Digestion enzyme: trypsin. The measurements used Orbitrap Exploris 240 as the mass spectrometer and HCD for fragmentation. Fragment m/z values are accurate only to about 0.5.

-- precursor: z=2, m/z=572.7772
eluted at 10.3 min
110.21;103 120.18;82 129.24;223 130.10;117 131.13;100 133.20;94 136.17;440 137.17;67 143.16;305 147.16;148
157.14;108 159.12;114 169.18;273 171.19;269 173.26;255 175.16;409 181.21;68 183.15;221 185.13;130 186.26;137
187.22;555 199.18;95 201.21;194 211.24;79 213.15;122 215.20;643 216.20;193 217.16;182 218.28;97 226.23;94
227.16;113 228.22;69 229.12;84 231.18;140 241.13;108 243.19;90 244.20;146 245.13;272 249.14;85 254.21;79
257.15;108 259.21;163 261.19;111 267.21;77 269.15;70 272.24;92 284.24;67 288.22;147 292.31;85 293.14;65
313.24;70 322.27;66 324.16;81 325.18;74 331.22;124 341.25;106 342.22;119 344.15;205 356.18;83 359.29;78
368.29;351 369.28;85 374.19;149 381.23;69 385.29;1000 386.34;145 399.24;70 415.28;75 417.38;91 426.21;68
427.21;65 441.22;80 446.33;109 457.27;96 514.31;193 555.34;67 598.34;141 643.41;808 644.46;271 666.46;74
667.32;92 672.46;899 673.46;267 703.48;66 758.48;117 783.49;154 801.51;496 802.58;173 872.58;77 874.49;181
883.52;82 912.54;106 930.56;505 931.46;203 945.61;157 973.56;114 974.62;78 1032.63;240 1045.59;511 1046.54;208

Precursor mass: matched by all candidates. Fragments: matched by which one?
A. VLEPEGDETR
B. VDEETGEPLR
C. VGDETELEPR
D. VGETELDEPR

B
Counting the matched b and y ions gives 4 for A, 10 for B, 7 for C and 5 for D.

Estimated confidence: high, 99%
What each peak is:
y1	175.16
y2	288.22
y3	385.29
y4	514.31
y6	672.46
y7	801.51
y8	930.56
y9	1045.59
b2	215.20
b3	344.15
y3-NH3	368.29
y7-H2O	783.49
y8-H2O	912.54
a2	187.22
y3-NH3 isotope	369.28
y3 isotope	386.34
y6 isotope	673.46
y7 isotope	802.58
y8 isotope	931.46
y9 isotope	1046.54